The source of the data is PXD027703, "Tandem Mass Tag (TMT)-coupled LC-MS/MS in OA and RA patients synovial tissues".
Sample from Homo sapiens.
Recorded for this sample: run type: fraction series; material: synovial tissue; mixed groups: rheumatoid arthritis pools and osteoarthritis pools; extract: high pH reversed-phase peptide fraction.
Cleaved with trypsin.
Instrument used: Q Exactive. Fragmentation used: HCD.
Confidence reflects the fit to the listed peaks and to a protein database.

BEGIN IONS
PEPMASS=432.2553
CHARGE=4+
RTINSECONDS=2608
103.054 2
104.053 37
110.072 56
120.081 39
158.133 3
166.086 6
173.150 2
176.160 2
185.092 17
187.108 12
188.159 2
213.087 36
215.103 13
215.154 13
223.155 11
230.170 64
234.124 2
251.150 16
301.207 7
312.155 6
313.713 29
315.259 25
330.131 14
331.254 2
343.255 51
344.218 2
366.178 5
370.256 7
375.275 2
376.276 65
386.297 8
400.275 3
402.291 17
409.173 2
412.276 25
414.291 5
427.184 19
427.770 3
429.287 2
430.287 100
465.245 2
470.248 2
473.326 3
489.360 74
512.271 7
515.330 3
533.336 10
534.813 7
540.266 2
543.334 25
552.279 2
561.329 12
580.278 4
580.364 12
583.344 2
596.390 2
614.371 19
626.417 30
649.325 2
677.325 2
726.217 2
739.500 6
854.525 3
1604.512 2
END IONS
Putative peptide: [TMT6plex]-ISMPDVDLHLK[TMT6plex] [0.99]
Calculated monoisotopic mass: 1724.9901 Da
Share of listed intensity explained: 81%
Backbone bonds with an ion: 9 of 10
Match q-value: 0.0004
Source protein: Neuroblast differentiation-associated protein AHNAK (AHNAK, Q09666)
Species: Homo sapiens
Order taken from the database: D5-V6
Peak labels: imm M = 104.053, imm H = 110.072, int PD-28 = 185.092, int DV-28 = 187.108, int PD = 213.087, int DV = 215.103, int LH-28 = 223.155, whole tag = 230.170, int LH = 251.150, int PDV = 312.155, y3^2 = 313.713, a1 = 315.259, int DVD = 330.131, b1 = 343.255, int DLH = 366.178, y4^2 = 370.256, y1 = 376.276, a2 = 402.291, b2-18 = 412.276, int PDVD = 427.184, y5^2 = 427.770, b2 = 430.287, int VDLH = 465.245, y2 = 489.360, a3 = 533.336, y7^2 = 534.813, int PDVDL = 540.266, b3 = 561.329, y8^2 = 583.344, y3 = 626.417, int PDVDLH = 677.325, y4 = 739.500, y5 = 854.525